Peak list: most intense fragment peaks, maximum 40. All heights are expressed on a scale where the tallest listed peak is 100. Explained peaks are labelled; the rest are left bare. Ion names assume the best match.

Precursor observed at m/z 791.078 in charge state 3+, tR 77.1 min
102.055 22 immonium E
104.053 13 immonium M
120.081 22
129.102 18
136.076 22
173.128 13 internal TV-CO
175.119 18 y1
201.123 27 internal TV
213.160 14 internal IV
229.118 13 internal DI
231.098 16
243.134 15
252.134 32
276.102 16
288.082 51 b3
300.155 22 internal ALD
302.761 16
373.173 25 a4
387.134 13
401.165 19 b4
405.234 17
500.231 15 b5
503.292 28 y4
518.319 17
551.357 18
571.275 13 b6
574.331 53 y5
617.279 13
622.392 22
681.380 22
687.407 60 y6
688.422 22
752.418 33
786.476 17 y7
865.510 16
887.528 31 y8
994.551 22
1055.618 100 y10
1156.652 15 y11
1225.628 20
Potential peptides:
1) N[Deamidated]GDIVALDGVEMTPATVLATLNR (fairly confident)
Mods: deamidation on N1
Explained intensity: 59%
Bonds covered: 12 of 22
Measured neutral mass: 2370.212 Da
Stretches of unproven order: N1-D3, L7-M12, P14-A15, T20-N22

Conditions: Digested with trypsin.